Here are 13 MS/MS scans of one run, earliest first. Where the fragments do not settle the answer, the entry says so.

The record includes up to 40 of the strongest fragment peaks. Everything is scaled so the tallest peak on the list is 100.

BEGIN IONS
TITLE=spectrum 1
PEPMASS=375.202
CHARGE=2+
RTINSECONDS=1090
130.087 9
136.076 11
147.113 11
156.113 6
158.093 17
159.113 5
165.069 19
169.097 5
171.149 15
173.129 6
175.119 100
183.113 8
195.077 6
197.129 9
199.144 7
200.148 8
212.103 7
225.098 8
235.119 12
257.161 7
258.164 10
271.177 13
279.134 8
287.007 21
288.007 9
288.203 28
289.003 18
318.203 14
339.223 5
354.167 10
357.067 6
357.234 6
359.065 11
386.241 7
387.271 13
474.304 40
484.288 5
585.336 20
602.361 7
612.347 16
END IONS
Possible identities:
* GSMSVLR (80%)
Explained peaks:
y(1): 175.12
y(2): 288.20
y(3): 387.27
y(4): 474.30
y(1)-NH3: 158.09
y(2)-NH3: 271.18

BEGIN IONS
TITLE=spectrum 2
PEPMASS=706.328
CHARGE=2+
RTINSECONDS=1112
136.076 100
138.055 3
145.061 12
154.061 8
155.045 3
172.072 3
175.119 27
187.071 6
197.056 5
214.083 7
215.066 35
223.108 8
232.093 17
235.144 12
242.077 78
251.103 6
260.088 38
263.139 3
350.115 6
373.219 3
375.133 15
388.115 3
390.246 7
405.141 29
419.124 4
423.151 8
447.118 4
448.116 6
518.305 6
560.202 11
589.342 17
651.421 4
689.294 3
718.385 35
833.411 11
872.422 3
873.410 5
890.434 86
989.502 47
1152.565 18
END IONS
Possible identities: not identified

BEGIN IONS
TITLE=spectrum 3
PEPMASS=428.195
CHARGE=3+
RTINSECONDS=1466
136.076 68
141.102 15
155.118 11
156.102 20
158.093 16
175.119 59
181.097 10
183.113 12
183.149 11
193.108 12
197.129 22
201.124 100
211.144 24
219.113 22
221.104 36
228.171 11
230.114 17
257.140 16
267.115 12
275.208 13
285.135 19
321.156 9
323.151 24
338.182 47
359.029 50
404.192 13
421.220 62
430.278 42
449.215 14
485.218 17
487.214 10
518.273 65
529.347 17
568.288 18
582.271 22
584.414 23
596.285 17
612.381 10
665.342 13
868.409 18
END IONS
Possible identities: no confident match

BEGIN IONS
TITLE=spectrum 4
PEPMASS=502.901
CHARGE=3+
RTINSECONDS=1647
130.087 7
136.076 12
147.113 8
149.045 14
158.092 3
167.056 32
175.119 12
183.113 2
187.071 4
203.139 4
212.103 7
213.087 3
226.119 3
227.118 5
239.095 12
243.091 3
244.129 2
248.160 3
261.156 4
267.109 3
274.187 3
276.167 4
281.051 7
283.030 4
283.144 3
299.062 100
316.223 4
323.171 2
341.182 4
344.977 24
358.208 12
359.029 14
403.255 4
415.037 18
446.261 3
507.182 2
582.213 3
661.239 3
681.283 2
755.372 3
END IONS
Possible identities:
* AGEEEHVYSFPNK (85%)
Cleavages seen: 4 of 12; Protein's organism: Equus caballus; Order not fixed by the main ion series: A1-V7, Y8-F10
Explained peaks:
y(1): 147.11
y(2): 261.16
y(3): 358.21
y(6): 755.37
y(1)-NH3: 130.09
y(2)-NH3: 244.13
y(3)-NH3: 341.18
immonium Y: 136.08

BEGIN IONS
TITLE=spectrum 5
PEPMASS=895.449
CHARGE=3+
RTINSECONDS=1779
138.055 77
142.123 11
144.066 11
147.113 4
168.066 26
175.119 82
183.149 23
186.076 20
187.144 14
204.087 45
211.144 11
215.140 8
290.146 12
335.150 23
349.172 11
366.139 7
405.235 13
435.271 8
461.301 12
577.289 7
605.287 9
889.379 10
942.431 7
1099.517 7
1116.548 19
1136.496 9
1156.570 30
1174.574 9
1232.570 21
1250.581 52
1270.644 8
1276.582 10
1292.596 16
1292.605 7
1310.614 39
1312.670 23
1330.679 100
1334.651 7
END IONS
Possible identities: none found

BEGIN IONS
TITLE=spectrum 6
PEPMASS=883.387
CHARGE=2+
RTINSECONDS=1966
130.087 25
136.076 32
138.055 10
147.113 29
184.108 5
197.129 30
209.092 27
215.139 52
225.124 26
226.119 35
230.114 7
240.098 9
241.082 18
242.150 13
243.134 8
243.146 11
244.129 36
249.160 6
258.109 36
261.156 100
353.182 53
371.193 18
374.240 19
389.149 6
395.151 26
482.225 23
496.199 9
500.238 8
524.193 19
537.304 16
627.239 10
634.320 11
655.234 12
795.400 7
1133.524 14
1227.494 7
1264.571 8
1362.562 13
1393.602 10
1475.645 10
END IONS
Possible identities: unknown

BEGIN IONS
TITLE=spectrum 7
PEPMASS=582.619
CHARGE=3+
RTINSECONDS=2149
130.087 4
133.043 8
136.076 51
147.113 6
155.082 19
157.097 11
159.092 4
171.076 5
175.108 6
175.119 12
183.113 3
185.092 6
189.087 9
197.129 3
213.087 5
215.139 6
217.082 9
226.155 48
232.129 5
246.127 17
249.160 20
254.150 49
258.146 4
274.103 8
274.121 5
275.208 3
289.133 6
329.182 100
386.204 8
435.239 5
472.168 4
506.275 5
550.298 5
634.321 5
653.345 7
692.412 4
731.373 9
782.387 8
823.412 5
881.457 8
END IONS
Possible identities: no reliable match

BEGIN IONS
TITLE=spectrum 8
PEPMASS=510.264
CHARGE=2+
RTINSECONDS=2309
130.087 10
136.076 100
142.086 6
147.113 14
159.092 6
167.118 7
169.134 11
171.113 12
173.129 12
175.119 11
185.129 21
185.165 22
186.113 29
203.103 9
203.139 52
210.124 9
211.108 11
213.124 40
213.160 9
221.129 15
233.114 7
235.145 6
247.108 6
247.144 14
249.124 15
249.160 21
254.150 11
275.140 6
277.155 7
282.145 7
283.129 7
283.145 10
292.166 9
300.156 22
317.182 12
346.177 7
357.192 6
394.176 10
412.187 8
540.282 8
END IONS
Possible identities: unassigned

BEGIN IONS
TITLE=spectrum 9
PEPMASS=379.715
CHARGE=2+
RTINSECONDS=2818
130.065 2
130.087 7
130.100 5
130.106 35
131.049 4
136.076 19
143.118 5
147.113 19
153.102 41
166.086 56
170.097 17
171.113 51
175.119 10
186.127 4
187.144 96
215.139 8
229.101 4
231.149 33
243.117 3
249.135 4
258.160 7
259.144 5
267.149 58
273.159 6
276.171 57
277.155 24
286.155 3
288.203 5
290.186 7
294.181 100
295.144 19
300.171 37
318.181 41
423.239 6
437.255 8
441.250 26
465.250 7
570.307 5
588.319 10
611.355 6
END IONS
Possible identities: unknown

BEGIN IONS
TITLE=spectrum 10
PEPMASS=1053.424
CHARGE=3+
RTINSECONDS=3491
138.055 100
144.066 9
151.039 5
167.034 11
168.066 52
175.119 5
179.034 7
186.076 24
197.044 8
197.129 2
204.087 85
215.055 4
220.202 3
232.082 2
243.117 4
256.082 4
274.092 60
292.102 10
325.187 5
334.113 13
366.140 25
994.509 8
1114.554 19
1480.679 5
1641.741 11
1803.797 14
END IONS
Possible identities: no peptide assigned

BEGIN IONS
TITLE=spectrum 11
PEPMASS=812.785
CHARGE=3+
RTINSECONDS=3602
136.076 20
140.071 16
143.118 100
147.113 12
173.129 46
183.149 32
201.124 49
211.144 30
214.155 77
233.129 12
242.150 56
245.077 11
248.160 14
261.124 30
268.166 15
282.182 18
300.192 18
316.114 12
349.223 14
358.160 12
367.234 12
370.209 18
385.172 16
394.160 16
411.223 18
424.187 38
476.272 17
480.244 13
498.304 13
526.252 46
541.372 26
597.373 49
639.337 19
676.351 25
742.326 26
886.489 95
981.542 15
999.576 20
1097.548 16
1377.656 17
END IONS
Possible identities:
* ATHLGAGYGLLSDAELQVVPIIAK (40%)
Explained peaks:
y(1): 147.11
y(5): 541.37
y(2)-NH3: 201.12
immonium Y: 136.08

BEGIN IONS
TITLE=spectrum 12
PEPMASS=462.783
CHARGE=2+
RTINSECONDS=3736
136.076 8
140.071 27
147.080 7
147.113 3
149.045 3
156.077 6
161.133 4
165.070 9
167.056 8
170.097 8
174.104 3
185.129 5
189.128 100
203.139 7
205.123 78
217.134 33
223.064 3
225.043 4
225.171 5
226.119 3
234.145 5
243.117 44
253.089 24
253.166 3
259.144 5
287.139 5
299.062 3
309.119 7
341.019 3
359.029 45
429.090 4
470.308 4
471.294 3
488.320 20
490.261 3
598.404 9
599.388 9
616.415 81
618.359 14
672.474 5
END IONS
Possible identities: no confident match

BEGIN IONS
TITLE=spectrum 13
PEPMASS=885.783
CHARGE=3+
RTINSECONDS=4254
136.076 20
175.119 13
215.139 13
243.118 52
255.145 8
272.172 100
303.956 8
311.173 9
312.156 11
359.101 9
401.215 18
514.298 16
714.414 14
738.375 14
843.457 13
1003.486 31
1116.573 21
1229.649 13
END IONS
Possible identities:
* ELSLAGNALGDEGAQLLC(+57.02)ESLLEPR (90%)
Cleavages seen: 9 of 24; Protein's organism: Equus caballus; Order not fixed by the main ion series: E1-Q15, S20-L21
Explained peaks:
y(1): 175.12
y(2): 272.17
y(3): 401.22
y(4): 514.30
y(6): 714.41
y(7): 843.46
y(8): 1003.49
y(9): 1116.57
y(10): 1229.65
y(2)-NH3: 255.15
b(3)-H2O: 312.16
b(8)-H2O: 738.38
a(2): 215.14

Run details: Sample: Equus caballus. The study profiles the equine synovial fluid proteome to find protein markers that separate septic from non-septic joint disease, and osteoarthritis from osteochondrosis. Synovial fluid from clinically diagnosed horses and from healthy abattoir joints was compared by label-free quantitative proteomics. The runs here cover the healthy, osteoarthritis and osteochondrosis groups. Synovial fluid treated with hyaluronidase, low-abundance proteins enriched with ProteoMiner beads, on-bead trypsin digestion with RapiGest; nano-LC C18 2 h gradient, Q Exactive HF positive DDA top12 HCD; Progenesis QI label-free quantification. Experimental condition: material: synovial fluid; health: healthy; collection: post mortem, abattoir; extract: ProteoMiner low-abundance protein enrichment, on-bead tryptic digest. Digestion of the proteins employed trypsin.